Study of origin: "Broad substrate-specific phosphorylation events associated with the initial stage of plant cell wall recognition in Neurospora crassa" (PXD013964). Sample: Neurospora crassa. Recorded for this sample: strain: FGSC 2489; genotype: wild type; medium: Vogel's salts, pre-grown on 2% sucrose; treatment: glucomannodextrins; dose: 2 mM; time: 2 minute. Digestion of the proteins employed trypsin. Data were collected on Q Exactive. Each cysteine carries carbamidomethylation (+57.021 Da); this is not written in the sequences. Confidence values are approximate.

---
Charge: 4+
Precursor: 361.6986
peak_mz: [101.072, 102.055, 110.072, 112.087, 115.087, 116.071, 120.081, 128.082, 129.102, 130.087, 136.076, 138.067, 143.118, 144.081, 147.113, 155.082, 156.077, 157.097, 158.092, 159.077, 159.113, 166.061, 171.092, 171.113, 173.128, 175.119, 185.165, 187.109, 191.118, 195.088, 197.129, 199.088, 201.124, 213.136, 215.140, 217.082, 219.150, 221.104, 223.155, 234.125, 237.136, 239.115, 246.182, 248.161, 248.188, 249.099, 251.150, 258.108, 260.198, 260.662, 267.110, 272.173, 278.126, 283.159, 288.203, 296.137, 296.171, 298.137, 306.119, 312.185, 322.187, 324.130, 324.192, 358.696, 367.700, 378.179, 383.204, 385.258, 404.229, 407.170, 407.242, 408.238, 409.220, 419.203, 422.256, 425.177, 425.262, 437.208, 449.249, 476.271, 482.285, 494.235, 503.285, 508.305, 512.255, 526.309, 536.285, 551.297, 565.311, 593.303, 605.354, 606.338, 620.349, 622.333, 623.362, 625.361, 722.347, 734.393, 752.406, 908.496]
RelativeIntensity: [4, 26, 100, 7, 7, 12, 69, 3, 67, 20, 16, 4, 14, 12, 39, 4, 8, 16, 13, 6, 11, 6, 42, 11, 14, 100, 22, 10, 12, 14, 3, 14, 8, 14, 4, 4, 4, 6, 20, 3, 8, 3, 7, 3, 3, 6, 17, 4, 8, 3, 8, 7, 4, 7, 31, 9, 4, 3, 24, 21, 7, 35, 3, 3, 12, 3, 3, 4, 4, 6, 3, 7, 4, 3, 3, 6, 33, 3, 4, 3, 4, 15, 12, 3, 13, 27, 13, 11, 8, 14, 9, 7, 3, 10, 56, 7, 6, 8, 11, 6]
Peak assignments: 175.119 = y1, 288.203 = y2, 425.262 = y3, 213.136 = y3 2+, 526.309 = y4, 623.362 = y5, 312.185 = y5 2+, 752.406 = y6, 908.496 = y8, 157.097 = b2, 536.285 = b5, 593.303 = b6, 158.092 = y1-NH3, 408.238 = y3-NH3, 605.354 = y5-H2O, 606.338 = y5-NH3, 734.393 = y6-H2O, 367.700 = y6-H2O 2+, 129.102 = a2, 565.311 = a6, 143.118 = internal-IG-CO, 171.113 = internal-IG, 221.104 = internal-TH-H2O, 223.155 = internal-HI-CO, 239.115 = internal-TH, 249.099 = internal-EH-H2O, 251.150 = internal-HI, 267.110 = internal-EH, 306.119 = internal-GEH-H2O, 324.130 = internal-GEH, 407.242 = internal-HIGV, 449.249 = internal-PTHI, 102.055 = immonium E, 110.072 = immonium H, 112.087 = immonium R-NH3
Candidate peptides:
1. VGEHIGVEPTHIR (prob. 99%)
Share of listed intensity explained: 57%
From protein: ubiquitinyl hydrolase 1 (NCU03797, Q1K7H3)
Organism: Neurospora crassa
Observed mass: 1442.765 Da
Order not shown by the fragments: V1-G2, E3-I5